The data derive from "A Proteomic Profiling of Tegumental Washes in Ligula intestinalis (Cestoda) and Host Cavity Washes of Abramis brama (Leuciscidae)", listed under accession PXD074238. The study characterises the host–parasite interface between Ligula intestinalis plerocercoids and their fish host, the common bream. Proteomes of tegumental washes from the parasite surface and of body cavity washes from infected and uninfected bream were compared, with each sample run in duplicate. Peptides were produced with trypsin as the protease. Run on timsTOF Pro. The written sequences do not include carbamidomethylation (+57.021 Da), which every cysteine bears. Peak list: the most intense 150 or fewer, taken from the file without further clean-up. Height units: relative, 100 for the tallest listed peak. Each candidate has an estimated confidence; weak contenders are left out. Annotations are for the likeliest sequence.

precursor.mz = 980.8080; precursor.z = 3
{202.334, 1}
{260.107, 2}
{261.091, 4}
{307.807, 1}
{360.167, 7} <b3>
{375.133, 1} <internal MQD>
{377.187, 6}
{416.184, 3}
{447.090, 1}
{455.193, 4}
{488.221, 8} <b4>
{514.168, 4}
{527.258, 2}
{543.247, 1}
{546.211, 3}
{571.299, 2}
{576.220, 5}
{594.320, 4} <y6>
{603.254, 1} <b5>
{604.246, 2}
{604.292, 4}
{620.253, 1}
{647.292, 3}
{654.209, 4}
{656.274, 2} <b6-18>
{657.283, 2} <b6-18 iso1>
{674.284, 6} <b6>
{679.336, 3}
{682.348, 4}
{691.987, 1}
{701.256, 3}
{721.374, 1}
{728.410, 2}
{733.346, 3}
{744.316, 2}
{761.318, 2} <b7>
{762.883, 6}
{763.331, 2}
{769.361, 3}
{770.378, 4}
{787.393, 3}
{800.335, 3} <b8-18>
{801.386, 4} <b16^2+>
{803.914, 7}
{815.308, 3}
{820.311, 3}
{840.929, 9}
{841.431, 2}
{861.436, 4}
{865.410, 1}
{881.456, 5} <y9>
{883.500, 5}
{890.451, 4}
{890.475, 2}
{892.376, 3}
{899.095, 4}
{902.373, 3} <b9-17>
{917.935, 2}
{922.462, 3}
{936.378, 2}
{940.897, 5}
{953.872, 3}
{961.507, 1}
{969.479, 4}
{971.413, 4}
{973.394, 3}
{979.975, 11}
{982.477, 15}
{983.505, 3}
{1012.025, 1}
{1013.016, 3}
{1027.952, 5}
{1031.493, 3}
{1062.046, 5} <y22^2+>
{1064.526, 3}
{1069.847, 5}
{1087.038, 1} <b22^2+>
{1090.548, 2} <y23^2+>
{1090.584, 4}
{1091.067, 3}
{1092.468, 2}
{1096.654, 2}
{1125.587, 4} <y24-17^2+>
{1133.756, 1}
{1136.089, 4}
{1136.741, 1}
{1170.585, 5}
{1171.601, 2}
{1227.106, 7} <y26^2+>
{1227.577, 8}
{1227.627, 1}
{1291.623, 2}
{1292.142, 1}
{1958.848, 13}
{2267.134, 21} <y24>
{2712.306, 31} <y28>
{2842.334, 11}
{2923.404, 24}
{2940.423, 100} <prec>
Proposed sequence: VEMQDASGTTAAVRPSASTQALSSSVSSSK - 90%
Monoisotopic mass: 2939.4142 Da
Precursor error: -4.1 ppm
Share of listed intensity explained: 43%
Bond coverage: 11 of 29
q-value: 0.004
Measured neutral mass: 2939.402 Da
Stretches of unproven order: V1-E2, T9-S16, A17-A21, S25-K30